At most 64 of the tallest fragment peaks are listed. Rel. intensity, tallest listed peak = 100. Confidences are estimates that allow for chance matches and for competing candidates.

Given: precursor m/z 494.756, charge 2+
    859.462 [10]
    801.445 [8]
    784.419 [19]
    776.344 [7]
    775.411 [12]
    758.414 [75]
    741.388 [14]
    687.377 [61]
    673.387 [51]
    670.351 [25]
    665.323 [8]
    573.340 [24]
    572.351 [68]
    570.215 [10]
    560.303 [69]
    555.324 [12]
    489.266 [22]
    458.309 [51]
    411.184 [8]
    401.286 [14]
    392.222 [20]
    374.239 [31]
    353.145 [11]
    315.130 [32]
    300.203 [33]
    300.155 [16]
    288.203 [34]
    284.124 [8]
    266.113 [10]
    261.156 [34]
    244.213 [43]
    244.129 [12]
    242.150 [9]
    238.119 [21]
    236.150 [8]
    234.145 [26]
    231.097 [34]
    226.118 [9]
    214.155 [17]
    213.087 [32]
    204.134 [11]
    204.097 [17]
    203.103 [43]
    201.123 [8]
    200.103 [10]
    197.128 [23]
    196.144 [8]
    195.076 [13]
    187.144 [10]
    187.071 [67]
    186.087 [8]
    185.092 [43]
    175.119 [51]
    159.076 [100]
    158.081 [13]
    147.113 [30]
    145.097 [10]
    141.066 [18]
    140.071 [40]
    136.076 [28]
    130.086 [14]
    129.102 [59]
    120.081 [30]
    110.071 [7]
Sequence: ETADNGLLR, 99%
Molecular formula: C40H69N13O16
Monoisotopic mass: 987.4985 Da
Cleavages seen: 8 of 8
From protein: leucine--tRNA ligase (EHI_161970, C4M6P0)
Protein positions: 763-771
Taxon: Entamoeba histolytica
Fragment matches: 175.119 is y1, 203.103 is a2, 213.087 is b2-H2O, 231.097 is b2, 284.124 is b3-H2O, 288.203 is y2, 401.286 is y3, 458.309 is y4, 555.324 is y5-NH3, 570.215 is b6-H2O, 572.351 is y5, 670.351 is y6-NH3, 687.377 is y6, 741.388 is y7-NH3, 758.414 is y7, 859.462 is y8

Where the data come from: The material is from Entamoeba histolytica HM-1:IMSS. The sample: strain: HM-1:IMSS; material: trophozoites; genotype: empty vector (pEhEx-HA mock); treatment: DSP crosslinking; medium: BIS medium; extract: anti-HA co-immunoprecipitation eluate. Proteolysis was carried out with trypsin. The instrument was Orbitrap Fusion Lumos.